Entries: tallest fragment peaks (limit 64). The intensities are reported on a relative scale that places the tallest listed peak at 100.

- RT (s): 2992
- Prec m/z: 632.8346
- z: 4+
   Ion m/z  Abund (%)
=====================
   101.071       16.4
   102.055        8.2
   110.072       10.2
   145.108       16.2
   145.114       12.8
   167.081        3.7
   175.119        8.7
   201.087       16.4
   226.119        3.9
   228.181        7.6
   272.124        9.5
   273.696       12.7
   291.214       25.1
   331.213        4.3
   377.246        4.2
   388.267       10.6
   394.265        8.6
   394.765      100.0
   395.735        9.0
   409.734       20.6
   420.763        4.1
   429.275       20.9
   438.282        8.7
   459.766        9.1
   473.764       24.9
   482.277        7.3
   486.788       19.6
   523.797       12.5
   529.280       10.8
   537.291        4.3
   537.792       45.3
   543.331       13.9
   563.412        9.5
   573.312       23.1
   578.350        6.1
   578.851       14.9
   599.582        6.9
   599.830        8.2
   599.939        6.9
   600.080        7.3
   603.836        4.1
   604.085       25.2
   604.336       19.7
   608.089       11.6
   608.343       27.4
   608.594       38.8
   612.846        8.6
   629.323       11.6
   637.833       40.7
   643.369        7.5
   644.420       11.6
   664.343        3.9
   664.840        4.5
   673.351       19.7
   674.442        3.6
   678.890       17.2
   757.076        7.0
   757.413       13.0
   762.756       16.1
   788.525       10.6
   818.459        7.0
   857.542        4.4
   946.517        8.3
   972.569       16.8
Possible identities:
  [+144.1021]-QGK[+144.1021]SEQQAEALDS[+79.9663]PQK[+144.1021]K[+144.1021] | 0.99
Modifications: an iTRAQ 4-plex tag on the N-terminus, an iTRAQ 4-plex tag on K3, phosphorylation on S13, an iTRAQ 4-plex tag on K16 and an iTRAQ 4-plex tag on K17 | Elemental formula: C93[13C]12H179N28[15N]4O37P | Precursor mass error: -1.5 ppm | Matched intensity: 69% | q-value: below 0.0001 | Residues whose order the peaks leave open: Q1-E5, L11-S13, P14-Q15
Explained peaks: 394.765: y4++ | 537.792: b7++ | 637.833: b9++ | 608.594: parent-H3PO4++++ M+1 | 608.343: parent-H3PO4++++ | 291.214: y1 | 473.764: b6++ | 573.312: b8++ | 429.275: y5-H3PO4++ | 409.734: b5++ | 673.351: b10++ | 486.788: y6-H3PO4++ | 678.890: y10-H3PO4++ | 972.569: y6-H3PO4 | 101.071: immonium Q | 201.087: int AE | 145.108: tag ion | 578.851: y8-H3PO4++ | 543.331: y7-H3PO4++ | 273.696: y2-NH3++ | 629.323: b9-NH3++ | 529.280: b7-NH3++ | 788.525: y4 | 272.124: int AEA | 563.412: y2 | 946.517: b6 | 102.055: immonium E | 643.369: y9-H3PO4++ | 818.459: b5 | 664.840: b10-NH3++ | 857.542: y5-H3PO4 | 664.343: b10-H2O++ | 226.119: int PQ | 674.442: y3-NH3

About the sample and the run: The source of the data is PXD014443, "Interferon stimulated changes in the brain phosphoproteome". This one is from Mus musculus. The sample: material: primary astrocytes; extract: singly phosphorylated peptides; fraction: 2. The peptides come from proteins digested with trypsin. What were the spectra measured on? Q Exactive.